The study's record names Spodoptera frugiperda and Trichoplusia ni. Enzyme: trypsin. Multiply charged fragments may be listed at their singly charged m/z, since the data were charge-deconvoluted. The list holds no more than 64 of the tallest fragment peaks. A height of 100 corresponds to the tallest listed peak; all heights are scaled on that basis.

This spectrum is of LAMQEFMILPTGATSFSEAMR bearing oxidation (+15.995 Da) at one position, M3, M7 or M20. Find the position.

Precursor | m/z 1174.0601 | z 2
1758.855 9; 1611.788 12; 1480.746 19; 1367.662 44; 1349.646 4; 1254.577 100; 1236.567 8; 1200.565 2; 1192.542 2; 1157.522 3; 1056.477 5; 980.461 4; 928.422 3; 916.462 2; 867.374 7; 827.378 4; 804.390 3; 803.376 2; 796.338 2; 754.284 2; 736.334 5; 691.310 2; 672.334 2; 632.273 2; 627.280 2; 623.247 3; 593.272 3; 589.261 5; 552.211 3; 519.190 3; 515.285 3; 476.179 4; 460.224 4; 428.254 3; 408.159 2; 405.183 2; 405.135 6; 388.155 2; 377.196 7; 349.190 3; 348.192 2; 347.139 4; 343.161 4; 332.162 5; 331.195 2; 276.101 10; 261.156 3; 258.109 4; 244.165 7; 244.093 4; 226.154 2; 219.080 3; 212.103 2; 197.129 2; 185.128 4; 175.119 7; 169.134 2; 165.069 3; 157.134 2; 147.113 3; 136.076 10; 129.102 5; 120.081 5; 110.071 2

What is seen for b3 at 332.162, y15 at 1611.788 and y16 at 1758.855 fits M3 and does not fit M7. The observation of y12 at 1254.577, y13 at 1367.662 and y14 at 1480.746 is consistent with M3 and inconsistent with M20. Site = M3; peptide = LAM[Oxidation]QEFMILPTGATSFSEAMR.

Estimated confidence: 99%
Identified fragments: {"1254.577": "y12", "1367.662": "y13", "1480.746": "y14", "1611.788": "y15", "276.101": "internal M[Oxidation]Q", "1758.855": "y16", "1236.567": "y12-H2O", "867.374": "b7", "377.196": "y3", "175.119": "y1", "332.162": "b3", "1056.477": "y10", "736.334": "b6", "589.261": "b5", "120.081": "Imm-F", "258.109": "internal QE", "347.139": "internal AM[Oxidation]Q", "1349.646": "y13-H2O", "980.461": "b8", "827.378": "y7", "185.128": "b2", "476.179": "internal AM[Oxidation]QE", "460.224": "b4", "928.422": "y8", "552.211": "internal M[Oxidation]QEF", "593.272": "y5", "1157.522": "y11", "219.080": "internal AM[Oxidation]", "157.134": "a2", "803.376": "b7-CH4SO", "672.334": "b6-CH4SO", "408.159": "internal EFM", "916.462": "b8-CH4SO"}